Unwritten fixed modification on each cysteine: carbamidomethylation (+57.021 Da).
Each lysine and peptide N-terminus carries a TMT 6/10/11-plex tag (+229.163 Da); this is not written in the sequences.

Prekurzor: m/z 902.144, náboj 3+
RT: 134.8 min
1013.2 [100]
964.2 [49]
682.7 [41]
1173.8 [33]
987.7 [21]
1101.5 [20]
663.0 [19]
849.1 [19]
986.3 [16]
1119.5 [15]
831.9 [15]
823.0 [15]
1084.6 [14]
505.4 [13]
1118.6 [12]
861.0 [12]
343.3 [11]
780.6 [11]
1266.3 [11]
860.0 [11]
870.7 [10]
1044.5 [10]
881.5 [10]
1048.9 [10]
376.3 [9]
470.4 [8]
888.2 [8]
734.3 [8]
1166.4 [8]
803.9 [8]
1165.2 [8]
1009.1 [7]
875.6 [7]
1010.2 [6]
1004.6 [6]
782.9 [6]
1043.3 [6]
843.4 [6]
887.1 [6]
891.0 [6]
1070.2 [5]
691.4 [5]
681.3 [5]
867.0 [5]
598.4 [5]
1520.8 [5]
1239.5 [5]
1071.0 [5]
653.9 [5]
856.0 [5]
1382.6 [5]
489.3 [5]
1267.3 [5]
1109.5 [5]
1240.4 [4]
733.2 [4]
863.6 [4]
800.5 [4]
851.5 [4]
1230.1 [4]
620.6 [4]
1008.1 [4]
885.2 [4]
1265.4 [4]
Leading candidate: LESLSQVGPVNENVM[+15.9949]EEDLK
Probability: 0.99
Mods: oxidation on M15 | Intensity explained: 14% | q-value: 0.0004 | Measured neutral mass: 2703.410 Da
Peak annotations:
1013.2 [100] [unassigned]
964.2 [49] [unassigned]
682.7 [41] [unassigned]
1173.8 [33] [unassigned]
987.7 [21] [unassigned]
1101.5 [20] [unassigned]
663.0 [19] [unassigned]
849.1 [19] [unassigned]
986.3 [16] [b16++ or b7+]
1119.5 [15] [unassigned]
831.9 [15] [y12++]
823.0 [15] [unassigned]
1084.6 [14] [unassigned]
505.4 [13] [y6++]
1118.6 [12] [unassigned]
861.0 [12] [unassigned]
343.3 [11] [b1+]
780.6 [11] [unassigned]
1266.3 [11] [unassigned]
860.0 [11] [y13++]
870.7 [10] [unassigned]
1044.5 [10] [unassigned]
881.5 [10] [unassigned]
1048.9 [10] [unassigned]
376.3 [9] [y1+]
470.4 [8] [unassigned]
888.2 [8] [unassigned]
734.3 [8] [unassigned]
1166.4 [8] [unassigned]
803.9 [8] [unassigned]
1165.2 [8] [b19++]
1009.1 [7] [unassigned]
875.6 [7] [unassigned]
1010.2 [6] [unassigned]
1004.6 [6] [unassigned]
782.9 [6] [y11++]
1043.3 [6] [unassigned]
843.4 [6] [unassigned]
887.1 [6] [unassigned]
891.0 [6] [unassigned]
1070.2 [5] [unassigned]
691.4 [5] [unassigned]
681.3 [5] [unassigned]
867.0 [5] [unassigned]
598.4 [5] [unassigned]
1520.8 [5] [unassigned]
1239.5 [5] [unassigned]
1071.0 [5] [unassigned]
653.9 [5] [unassigned]
856.0 [5] [unassigned]
1382.6 [5] [unassigned]
489.3 [5] [y2+]
1267.3 [5] [unassigned]
1109.5 [5] [unassigned]
1240.4 [4] [unassigned]
733.2 [4] [unassigned]
863.6 [4] [unassigned]
800.5 [4] [unassigned]
851.5 [4] [unassigned]
1230.1 [4] [unassigned]
620.6 [4] [b10++]
1008.1 [4] [y16-H2O++]
885.2 [4] [unassigned]
1265.4 [4] [unassigned]

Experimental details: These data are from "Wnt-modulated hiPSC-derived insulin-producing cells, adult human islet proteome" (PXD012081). The specimen is from Homo sapiens. Cells and islets lysed, FASP digestion, TMT 11-plex labelling, offline basic pH reversed-phase fractionation into 12 fractions; nanoLC (Accucore C18, 2.5 h gradient) on Orbitrap Fusion with multi-notch SPS-MS3 quantification. Sample conditions: run type: fraction series; material: hiPSC-derived pancreatic endocrine cells and adult pancreatic islets (mixed in TMT pool); extract: basic pH reversed-phase peptide fraction. The proteins were cleaved with trypsin. Fragmentation was carried out by CID, with Orbitrap Fusion as the instrument. Fragment m/z values are accurate only to about 0.5.